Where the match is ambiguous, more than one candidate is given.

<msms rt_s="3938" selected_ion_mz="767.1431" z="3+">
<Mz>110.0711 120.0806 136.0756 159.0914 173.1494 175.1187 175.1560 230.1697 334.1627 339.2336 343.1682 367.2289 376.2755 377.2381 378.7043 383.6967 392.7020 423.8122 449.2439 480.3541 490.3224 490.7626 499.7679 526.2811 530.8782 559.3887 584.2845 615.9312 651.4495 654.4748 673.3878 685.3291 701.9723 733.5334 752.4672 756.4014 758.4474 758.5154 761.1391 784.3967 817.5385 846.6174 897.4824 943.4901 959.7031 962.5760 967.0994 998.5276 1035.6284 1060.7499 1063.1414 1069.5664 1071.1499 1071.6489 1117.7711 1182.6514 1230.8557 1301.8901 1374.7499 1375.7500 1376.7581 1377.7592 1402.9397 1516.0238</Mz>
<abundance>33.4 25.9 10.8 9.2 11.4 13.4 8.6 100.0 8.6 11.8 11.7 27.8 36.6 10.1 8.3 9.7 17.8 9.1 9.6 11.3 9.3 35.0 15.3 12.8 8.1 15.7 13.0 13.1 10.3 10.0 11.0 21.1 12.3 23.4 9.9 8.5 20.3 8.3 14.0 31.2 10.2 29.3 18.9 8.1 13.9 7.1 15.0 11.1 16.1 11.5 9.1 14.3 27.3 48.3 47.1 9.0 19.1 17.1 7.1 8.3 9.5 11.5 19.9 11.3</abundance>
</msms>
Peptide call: [+229.1629]-HGC[+57.0215]TVLTALGTILK[+229.1629]K[+229.1629] [0.99]
Calculated monoisotopic mass: 2298.4066 Da; Error: +0.4 ppm; Matched intensity: 71%; Bond coverage: 13 of 14; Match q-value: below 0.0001; From protein: Myoglobin (Mb, P04247); Location: 65-79; Taxon: Mus musculus
Fragment ions: 376.2755 y1+; 733.5334 y2+; 846.6174 y3+; 423.8122 y3++; 959.7031 y4+; 480.3541 y4++; 1060.7499 y5+; 530.8782 y5++; 1117.7711 y6+; 559.3887 y6++; 1230.8557 y7+; 615.9312 y7++; 1301.8901 y8+; 651.4495 y8++; 1402.9397 y9+; 701.9723 y9++; 1516.0238 y10+; 758.5154 y10++; 967.0994 y14++; 367.2289 b1+; 584.2845 b3+; 685.3291 b4+; 343.1682 b4++; 784.3967 b5+; 392.7020 b5++; 897.4824 b6+; 449.2439 b6++; 998.5276 b7+; 499.7679 b7++; 1069.5664 b8+; 1182.6514 b9+; 962.5760 b14++; 334.1627 b4-H2O++; 383.6967 b5-H2O++; 490.7626 b7-H2O++; 526.2811 b8-H2O++; 339.2336 a1+; 756.4014 a5+; 761.1391 p-H2O+++; 110.0711 Imm-H; 230.1697 intact tag

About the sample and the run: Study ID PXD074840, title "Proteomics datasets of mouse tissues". The sample under study is from Mus musculus. Sample details: strain: C57BL/6N; sex: male and female mixed in TMT set. The digestion used trypsin. Peptides were fragmented with HCD and the spectra were recorded on Orbitrap Exploris 240.